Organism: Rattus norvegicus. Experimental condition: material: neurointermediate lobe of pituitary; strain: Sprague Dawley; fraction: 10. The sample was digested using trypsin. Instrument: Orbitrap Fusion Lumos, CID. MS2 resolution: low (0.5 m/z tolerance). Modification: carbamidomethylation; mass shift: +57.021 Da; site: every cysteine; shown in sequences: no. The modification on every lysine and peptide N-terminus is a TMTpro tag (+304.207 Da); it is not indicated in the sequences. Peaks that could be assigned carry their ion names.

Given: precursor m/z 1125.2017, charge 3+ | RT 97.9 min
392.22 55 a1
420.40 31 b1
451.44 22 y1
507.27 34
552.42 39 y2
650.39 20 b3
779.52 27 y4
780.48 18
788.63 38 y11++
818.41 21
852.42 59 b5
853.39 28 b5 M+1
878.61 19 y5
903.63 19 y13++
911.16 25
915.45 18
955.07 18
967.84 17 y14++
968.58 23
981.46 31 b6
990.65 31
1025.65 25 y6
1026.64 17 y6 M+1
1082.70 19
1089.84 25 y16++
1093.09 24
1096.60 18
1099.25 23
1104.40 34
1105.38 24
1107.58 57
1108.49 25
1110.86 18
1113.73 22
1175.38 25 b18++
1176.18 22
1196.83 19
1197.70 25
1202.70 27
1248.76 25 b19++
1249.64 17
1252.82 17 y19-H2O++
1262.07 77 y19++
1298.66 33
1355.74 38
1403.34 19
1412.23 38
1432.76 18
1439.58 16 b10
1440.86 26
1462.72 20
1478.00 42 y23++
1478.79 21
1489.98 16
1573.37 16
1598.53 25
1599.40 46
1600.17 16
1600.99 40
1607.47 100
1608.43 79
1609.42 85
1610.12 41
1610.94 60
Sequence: DVMSDETNNEETESPSQEFVNITK + a sodium ion in place of a proton (+21.982 Da) (site open) (90%)
Species: Rattus norvegicus
Precursor neutral mass: 3372.583 Da